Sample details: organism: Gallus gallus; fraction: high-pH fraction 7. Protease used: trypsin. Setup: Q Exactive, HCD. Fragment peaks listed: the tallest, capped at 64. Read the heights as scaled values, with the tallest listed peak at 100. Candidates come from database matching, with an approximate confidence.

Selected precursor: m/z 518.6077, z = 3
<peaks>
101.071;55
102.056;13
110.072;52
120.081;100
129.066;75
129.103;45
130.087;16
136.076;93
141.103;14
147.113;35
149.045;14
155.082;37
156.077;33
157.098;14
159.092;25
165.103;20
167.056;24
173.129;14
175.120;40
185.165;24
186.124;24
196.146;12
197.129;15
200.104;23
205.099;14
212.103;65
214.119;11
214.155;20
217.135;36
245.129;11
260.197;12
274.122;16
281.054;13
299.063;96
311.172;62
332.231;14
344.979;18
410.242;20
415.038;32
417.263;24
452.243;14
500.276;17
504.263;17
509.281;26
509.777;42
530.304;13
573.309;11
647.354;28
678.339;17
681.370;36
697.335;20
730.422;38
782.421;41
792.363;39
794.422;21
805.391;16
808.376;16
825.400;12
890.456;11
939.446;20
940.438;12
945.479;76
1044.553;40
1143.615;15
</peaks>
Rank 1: GAAPNVVYTYTGK(cam)R
Posterior probability: 75%
Measured neutral mass: 1552.801 Da
Ions assigned:
y1 175.120
y3 417.263
y5 681.370
y6 782.421
y7 945.479
y8 1044.553
y9 1143.615
y11^3+ 452.243
b2 129.066
b3 200.104
a2 101.071
int PNV 311.172
int PNVV 410.242
int PNVVY 573.309
immonium Y 136.076